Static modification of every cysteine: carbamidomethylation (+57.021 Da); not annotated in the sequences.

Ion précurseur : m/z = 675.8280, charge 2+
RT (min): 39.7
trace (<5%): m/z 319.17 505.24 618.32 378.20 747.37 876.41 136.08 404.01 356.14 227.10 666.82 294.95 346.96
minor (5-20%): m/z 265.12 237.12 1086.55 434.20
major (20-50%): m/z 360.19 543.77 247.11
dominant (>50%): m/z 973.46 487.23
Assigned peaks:
973.46 → y9
487.23 → y9(2+)
360.19 → b3-18
543.77 → y10(2+)
247.11 → b2-18
265.12 → b2
237.12 → a2
1086.55 → y10
434.20 → y4
319.17 → y3
505.24 → y5
618.32 → y6
378.20 → b3
747.37 → y7
876.41 → y8
136.08 → imm Y
356.14 → internal-PEE
227.10 → internal-PE
666.82 → precursor-18(2+)
Proposed sequence: YTIPEELAN(+0.98)GSR - 99%
Modified residues: deamidation on N9 | Calculated mass: 1349.6463 Da | Error: -3.6 ppm | Bonds covered: 8 of 11 | Protein's organism: Homo sapiens | Observed mass: 1349.641 Da

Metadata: Sampled organism(s): Homo sapiens. Proteins were subjected to digestion with trypsin. Fragmented by HCD.